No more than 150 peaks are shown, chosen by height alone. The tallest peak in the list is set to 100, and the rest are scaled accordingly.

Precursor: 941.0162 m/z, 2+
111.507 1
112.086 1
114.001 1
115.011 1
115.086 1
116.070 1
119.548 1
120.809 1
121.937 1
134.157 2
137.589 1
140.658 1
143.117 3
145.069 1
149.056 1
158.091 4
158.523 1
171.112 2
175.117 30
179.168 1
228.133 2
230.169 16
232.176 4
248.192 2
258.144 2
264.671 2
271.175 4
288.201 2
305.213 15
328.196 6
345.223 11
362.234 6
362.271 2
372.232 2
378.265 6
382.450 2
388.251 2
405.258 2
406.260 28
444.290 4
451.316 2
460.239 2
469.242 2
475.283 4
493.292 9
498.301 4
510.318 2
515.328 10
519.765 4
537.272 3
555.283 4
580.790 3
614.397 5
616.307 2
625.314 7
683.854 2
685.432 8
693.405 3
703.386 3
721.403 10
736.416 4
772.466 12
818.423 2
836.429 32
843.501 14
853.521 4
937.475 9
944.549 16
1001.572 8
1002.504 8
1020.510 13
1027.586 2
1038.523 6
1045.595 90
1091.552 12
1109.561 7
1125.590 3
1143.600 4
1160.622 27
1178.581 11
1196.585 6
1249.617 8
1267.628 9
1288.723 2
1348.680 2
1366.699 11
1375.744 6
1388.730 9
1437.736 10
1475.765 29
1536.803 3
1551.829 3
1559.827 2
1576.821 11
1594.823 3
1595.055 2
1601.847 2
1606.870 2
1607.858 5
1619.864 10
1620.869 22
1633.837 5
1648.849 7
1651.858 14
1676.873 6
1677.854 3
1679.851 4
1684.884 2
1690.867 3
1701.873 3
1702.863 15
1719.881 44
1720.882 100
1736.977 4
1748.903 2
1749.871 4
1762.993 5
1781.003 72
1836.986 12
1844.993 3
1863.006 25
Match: (tmtpro)-TSK(succ)DTTASAVAVGLR
Posterior probability: 90%
Mods: a TMTpro tag on the N-terminus and succinylation on K3 | Molecular formula: C73[13C]7H138N20[15N]2O29 | Calculated mass: 1880.0176 Da | Matched intensity: 51% | Bonds covered: 14 of 14 | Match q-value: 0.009 | Taxon: Mus musculus | Order not fixed by the main ion series: none
Fragment assignments: 112.086 imm. R-NH3, 134.157 tag reporter, 143.117 internal-AV-CO, 158.091 y1-NH3, 171.112 internal-AV, 175.117 y1, 228.133 internal-AVG, 258.144 internal-SAV, 271.175 y2-NH3, 288.201 y2, 305.213 intact tag, 328.196 y3-NH3, 345.223 y3, 378.265 a1, 406.260 b1, 444.290 y4, 475.283 b2-H2O, 493.292 b2, 498.301 y5-NH3, 515.328 y5, 555.283 b7++, 614.397 y6, 625.314 b9-H2O++, 683.854 b10++, 685.432 y7, 693.405 a3, 703.386 b3-H2O, 721.403 b3, 772.466 y8, 818.423 b4-H2O, 836.429 b4, 843.501 y9, 937.475 b5, 944.549 y10, 1020.510 b6-H2O, 1027.586 y11-H2O, 1038.523 b6, 1045.595 y11, 1091.552 b7-H2O, 1109.561 b7, 1143.600 y12-NH3, 1160.622 y12, 1178.581 b8-H2O, 1196.585 b8, 1249.617 b9-H2O, 1267.628 b9, 1348.680 b10-H2O, 1366.699 b10, 1388.730 y13, 1437.736 b11, 1475.765 y14, 1536.803 b12

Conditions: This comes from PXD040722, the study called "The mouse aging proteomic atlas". The origin of the sample is Mus musculus. Sample details: strain: C57BL/6J; genotype: wild type; mixed in run: ages 6, 15, 24 and 30 months. The protease used was trypsin. Recorded on Orbitrap Fusion Lumos.